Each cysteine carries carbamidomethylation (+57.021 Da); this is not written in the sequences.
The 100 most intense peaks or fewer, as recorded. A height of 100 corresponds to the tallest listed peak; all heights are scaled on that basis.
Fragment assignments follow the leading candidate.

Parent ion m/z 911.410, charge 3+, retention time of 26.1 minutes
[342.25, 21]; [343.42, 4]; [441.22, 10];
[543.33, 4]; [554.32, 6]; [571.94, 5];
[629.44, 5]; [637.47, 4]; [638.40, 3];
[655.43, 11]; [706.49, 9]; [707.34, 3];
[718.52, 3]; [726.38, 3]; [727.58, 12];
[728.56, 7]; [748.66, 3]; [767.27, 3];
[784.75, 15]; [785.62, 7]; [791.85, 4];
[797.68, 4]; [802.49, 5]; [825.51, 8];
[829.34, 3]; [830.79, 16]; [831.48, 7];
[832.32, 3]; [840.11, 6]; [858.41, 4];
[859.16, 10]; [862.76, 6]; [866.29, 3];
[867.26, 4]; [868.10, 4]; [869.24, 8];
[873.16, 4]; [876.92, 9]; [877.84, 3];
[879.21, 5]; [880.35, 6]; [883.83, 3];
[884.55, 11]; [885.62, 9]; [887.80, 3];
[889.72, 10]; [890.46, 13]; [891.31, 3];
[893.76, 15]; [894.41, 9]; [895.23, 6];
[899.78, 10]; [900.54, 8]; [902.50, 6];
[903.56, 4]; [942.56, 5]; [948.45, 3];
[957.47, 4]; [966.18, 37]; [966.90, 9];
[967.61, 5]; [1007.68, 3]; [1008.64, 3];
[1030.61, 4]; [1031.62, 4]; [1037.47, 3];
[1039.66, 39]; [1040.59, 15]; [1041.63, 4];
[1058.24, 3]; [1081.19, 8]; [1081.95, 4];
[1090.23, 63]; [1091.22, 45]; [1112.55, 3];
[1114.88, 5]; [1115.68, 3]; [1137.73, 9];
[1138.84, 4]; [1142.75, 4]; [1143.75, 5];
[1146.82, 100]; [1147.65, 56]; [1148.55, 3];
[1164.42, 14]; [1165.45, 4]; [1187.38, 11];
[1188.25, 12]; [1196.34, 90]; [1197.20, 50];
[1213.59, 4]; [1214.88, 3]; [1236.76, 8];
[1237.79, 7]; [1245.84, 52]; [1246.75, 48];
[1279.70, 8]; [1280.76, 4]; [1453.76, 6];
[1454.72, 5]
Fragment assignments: 342.25 (b3), 441.22 (b4), 543.33 (y4), 554.32 (b5), 655.43 (b6), 706.49 (y5), 707.34 (y5 isotope), 727.58 (y12^2), 784.75 (y13^2), 802.49 (b7), 830.79 (y21^3), 858.41 (y14^2), 869.24 (y6), 966.18 (y16^2), 1039.66 (y17^2), 1090.23 (y18^2), 1137.73 (y19-H2O^2), 1146.82 (y19^2), 1164.42 (b10), 1165.45 (b10 isotope), 1196.34 (y20^2), 1245.84 (y21^2), 1453.76 (y12), 1454.72 (y12 isotope)
Candidate: NQVVLTM[Oxidation]TNM[Oxidation]DPVDTATYYCAHR (confidence 0.99)
Molecular formula: C114H178N32O40S3 | Explained intensity: 47% | Bonds covered: 12 of 22 | Source protein: Immunoglobulin heavy variable 2-5 (IGHV2-5, P01817)

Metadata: Sample from Homo sapiens. The digestion used trypsin. Spectrometer: LTQ Orbitrap Velos. MS2 resolution: low (0.5 m/z tolerance).